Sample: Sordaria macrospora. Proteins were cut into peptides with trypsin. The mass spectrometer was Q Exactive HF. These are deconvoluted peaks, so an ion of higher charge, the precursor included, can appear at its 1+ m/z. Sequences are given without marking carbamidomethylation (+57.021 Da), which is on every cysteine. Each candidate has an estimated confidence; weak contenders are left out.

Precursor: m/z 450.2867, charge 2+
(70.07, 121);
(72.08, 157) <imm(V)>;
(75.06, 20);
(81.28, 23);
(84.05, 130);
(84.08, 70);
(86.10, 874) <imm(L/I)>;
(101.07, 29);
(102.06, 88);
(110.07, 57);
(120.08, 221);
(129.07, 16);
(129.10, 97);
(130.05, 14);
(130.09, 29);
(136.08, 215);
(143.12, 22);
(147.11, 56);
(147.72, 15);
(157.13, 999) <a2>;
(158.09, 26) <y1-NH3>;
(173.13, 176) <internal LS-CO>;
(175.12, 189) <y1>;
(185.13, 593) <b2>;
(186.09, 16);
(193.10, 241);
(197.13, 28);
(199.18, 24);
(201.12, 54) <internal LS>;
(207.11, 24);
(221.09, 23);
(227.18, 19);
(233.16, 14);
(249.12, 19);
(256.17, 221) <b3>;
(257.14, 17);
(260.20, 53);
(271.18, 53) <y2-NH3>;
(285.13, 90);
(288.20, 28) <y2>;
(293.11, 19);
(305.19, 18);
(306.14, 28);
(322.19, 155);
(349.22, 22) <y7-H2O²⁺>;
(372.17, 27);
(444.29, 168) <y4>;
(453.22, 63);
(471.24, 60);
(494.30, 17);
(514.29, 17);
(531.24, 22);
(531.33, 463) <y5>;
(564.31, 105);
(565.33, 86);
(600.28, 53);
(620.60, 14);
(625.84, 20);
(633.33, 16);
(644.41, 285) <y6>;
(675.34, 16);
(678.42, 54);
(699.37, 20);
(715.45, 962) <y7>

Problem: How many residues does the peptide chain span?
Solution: 9 residues in total.

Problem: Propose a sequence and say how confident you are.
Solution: AIALSGVIR (secure, 99%)

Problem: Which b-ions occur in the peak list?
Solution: b2 and b3.